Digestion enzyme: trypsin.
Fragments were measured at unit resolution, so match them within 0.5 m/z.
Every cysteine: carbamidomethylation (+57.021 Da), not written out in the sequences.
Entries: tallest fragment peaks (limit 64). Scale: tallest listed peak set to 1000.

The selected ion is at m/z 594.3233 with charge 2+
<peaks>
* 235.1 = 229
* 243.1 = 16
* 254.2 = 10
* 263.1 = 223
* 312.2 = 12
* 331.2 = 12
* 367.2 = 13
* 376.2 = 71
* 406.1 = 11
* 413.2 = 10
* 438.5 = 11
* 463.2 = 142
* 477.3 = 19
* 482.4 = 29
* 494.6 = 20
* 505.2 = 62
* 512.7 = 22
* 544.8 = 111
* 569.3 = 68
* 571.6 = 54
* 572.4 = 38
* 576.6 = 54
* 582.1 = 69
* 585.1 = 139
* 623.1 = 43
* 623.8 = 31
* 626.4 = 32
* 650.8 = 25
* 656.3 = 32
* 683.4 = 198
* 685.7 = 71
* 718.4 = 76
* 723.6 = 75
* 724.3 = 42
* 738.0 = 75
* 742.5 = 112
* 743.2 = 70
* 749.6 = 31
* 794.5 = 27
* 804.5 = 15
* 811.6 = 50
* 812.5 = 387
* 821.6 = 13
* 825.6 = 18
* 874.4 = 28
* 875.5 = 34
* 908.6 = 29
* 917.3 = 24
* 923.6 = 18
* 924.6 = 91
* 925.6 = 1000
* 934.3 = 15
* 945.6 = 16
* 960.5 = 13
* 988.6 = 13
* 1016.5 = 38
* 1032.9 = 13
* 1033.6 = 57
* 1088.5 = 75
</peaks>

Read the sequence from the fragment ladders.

The precursor at m/z 594.3233, charge 2+, has a neutral mass of 1186.632 Da.

The y series is read from the C-terminus and starts from water plus a proton (19.018):
y 254.2: +235.2 = a gap (residues unknown)
y 482.4: +228.2 = a gap that fits D + L/I, or E + V, or M + P, or N + N (order open)
y 569.3: +86.9 = S
y 683.4: +114.1 = N
y 812.5: +129.1 = E
y 925.6: +113.1 = L/I
y 1088.5: +162.9 = Y
What is left from the last y ion to MH+: 99.1 = V

b ions in order from the N-terminus, measured from a proton (1.007):
b2 263.1: +262.1 = a gap that fits D + F, or D + M(+15.99), or M + M, or V + Y (order open)
b3 376.2: +113.1 = L/I
b4 505.2: +129.0 = E
b 1033.6: +528.4 = a gap (residues unknown)
Step from the final b ion to the whole peptide (MH+ - H2O): 136.0 = a gap (residues unknown)

Given the precursor mass, the b ion at 1033.6 and the y ion at 254.2 break bonds that are 99.2 apart: V

From these steps alone: VYLENS{228.2}V{136.0}. L is written for L/I.

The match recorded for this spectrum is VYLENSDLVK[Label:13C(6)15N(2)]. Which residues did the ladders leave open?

Gap 228.2 -> DL (228.111)
Gap 136.0 -> K[Label:13C(6)15N(2)] (136.109)
Peptide mass: 1186.633 Da (calculated).

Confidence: almost certain, 99%
Fragment assignments: 254.2 y2 +VK[Label:13C(6)15N(2)] | 482.4 y4 +DL | 569.3 y5 +S | 683.4 y6 +N | 812.5 y7 +E | 925.6 y8 +L | 463.2 y8²⁺ | 1088.5 y9 +Y | 544.8 y9²⁺ | 263.1 b2 +VY | 376.2 b3 +L | 505.2 b4 +E | 1033.6 b9 | 794.5 y7-H2O | 917.3 b8-NH3 | 1016.5 b9-NH3 | 235.1 a2 | 585.1 parent-H2O²⁺